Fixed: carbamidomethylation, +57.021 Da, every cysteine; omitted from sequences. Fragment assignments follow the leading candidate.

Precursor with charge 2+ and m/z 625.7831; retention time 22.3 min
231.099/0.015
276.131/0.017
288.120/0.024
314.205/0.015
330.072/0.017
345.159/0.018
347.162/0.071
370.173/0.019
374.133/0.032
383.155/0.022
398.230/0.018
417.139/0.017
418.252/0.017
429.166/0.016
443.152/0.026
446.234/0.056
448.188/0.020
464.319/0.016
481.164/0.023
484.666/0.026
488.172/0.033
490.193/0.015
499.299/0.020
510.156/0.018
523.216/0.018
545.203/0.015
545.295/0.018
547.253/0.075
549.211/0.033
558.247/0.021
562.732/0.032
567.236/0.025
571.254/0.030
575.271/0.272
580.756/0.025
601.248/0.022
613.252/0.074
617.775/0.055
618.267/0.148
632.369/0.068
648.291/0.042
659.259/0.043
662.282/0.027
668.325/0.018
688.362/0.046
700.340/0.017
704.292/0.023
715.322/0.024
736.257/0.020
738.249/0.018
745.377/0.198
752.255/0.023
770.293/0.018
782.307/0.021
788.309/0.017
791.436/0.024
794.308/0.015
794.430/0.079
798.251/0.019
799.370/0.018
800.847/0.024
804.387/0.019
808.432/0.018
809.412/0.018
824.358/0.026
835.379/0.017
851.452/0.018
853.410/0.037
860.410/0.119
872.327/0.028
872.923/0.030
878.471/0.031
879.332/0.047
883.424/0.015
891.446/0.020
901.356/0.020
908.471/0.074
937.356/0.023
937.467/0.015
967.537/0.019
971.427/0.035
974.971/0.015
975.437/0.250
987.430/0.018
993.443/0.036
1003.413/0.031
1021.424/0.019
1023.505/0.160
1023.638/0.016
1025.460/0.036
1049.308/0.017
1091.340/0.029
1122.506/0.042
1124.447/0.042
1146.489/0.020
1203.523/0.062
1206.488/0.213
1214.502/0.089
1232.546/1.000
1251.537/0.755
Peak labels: 347.162 y3 +DGR | 446.234 y4 +V | 575.271 y5 +E | 688.362 y6 +I | 745.377 y7 +G | 860.410 y8 +D | 975.437 y9 +D | 1122.506 y10 +F | 276.131 b2 +QF | 558.247 y5-NH3 | 374.133 b3-NH3 | 488.172 b4-H2O | 545.203 b5-H2O | 659.259 b6-NH3 | 788.309 b7-NH3
Possible identities:
- QFDDGIEVDGR 99%
Monoisotopic mass: 1249.5575 Da | Mass error: -4.7 ppm | Precursor neutral mass: 1249.552 Da | Residues the ladder does not order: D9-R11

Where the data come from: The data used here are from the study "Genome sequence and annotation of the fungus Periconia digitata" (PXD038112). The sample originates from Periconia digitata. Recorded for this sample: strain: Y3 (CNCM I-4278); material: mycelium. Peptides were generated by digestion with trypsin. The instrument used was timsTOF Pro.